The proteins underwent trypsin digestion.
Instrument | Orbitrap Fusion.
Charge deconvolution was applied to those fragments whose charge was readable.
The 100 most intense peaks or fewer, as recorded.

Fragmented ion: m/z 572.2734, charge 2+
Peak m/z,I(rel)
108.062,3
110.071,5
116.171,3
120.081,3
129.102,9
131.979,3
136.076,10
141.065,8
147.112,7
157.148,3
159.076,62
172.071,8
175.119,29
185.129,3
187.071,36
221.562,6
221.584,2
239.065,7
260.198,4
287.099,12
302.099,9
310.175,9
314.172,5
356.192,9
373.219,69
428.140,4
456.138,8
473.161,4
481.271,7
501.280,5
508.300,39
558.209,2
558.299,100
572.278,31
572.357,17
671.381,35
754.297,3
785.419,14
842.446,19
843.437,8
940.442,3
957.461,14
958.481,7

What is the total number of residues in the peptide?
A total of 11 residues.

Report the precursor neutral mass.
1142.532 Da [(m/z − 1.00728) × 2].

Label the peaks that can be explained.
a2 at 159.076, internal-GN at 172.071, y1 at 175.119, b2 at 187.071, internal-N(+0.98)GN at 287.099, b3 at 302.099, y3-NH3 at 356.192, y3 at 373.219, b5-NH3 at 456.138, b5 at 473.161, y4 at 501.280, y5 at 558.299, y6 at 671.381, b8-NH3 at 754.297, y7 at 785.419, y8 at 842.446, y9-NH3 at 940.442, y9 at 957.461

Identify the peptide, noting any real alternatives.
DAN(+0.98)GNLGQPTR (99%)

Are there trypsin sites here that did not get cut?
None.

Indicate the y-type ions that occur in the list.
y1, y3, y4, y5, y6, y7, y8 and y9.

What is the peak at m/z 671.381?
m/z 671.381: y6, the last 6 residues (LGQPTR), charge 1+.

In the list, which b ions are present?
b2, b3 and b5.